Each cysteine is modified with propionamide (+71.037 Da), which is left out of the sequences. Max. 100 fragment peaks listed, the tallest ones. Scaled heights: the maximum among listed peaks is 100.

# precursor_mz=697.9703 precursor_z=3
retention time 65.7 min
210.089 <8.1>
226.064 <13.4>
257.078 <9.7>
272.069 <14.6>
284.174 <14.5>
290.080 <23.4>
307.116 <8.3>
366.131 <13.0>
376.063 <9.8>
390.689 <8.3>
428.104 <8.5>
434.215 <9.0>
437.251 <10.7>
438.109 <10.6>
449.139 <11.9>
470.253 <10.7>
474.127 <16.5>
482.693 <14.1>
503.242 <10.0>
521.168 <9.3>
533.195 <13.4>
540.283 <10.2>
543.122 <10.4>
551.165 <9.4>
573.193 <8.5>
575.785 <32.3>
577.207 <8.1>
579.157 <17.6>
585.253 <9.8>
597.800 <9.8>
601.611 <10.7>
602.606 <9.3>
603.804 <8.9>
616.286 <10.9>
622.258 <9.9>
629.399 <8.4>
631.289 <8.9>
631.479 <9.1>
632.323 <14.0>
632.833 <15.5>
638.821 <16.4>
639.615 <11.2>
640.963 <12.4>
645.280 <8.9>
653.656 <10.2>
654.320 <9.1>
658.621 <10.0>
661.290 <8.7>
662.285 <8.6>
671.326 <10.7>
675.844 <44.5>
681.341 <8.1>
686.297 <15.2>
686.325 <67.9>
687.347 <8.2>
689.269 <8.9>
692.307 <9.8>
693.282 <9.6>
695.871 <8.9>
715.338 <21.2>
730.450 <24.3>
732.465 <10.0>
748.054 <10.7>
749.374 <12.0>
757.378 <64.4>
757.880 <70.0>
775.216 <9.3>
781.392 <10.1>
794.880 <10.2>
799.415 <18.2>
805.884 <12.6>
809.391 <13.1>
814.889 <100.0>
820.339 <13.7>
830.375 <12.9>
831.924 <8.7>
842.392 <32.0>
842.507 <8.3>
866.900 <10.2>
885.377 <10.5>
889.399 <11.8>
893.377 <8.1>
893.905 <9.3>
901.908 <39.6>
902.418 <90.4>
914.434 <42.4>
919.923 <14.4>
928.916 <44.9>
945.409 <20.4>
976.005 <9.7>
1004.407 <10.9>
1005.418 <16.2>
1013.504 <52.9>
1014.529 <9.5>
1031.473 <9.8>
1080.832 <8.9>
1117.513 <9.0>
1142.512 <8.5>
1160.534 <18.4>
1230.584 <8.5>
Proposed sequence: [Formyl]-SCCDYSLHVDISEWHK
Conf.: 80%
Other contenders: S[Formyl]CCDYSLHVDISEWHK [10%]
Too few site-determining ions to place the modification firmly.
Protein's organism: Homo sapiens
Measured neutral mass: 2090.889 Da
Peaks accounted for, assuming the first:
814.889 → y13++
757.880 → y12++ 13C
686.325 → y5
757.378 → y12++
1013.504 → y8
675.844 → y11++
914.434 → y7
901.908 → y14++
575.785 → y9++
290.080 → b2
799.415 → y6
579.157 → b4
272.069 → b2-H2O
284.174 → y2
632.323 → y10++
366.131 → int DYS
805.884 → y13-H2O++
437.251 → int SLHV
470.253 → y3
601.611 → y14+++
781.392 → y6-H2O

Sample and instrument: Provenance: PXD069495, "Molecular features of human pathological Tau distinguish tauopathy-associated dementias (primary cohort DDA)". Organism(s): Homo sapiens. The sample: material: cerebral cortex; clinical group: chronic traumatic encephalopathy; extract: sarkosyl-insoluble fraction. Protein cleavage by trypsin. Instrument used: timsTOF Pro.